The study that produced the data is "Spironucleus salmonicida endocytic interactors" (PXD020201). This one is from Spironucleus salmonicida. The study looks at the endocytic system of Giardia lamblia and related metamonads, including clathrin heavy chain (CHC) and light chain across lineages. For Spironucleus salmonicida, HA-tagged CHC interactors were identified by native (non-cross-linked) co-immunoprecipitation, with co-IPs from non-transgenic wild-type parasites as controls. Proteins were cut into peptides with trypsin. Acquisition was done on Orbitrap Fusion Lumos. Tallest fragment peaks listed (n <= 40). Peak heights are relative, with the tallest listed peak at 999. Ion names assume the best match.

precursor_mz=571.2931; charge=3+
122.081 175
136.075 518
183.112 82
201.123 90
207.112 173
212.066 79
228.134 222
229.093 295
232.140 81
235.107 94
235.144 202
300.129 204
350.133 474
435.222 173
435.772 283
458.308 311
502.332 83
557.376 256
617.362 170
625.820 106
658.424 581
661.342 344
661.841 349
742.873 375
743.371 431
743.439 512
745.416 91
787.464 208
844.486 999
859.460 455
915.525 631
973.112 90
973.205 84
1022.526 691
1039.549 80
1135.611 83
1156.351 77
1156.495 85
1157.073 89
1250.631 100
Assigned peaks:
m/z 136.075: immonium Y
m/z 228.134: b3
m/z 350.133: int YAD
m/z 502.332: y4
m/z 617.362: y5
m/z 625.820: y10²⁺
m/z 661.342: y11²⁺
m/z 661.841: y11²⁺ iso1
m/z 742.873: y12²⁺
m/z 743.371: y12²⁺ iso1
m/z 745.416: y6
m/z 859.460: y7
m/z 1022.526: y8
m/z 1135.611: y9
m/z 1250.631: y10
Best candidate: GAVYADIYNQDINKK (prob. 99%)
Mods: none
Mass error: -0.1 ppm
Bonds covered: 9 of 14
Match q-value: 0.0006
Protein: Dynein heavy chain (SS50377_13758, V6LR57)
Position in protein: 4026-4040
Taxon: Spironucleus salmonicida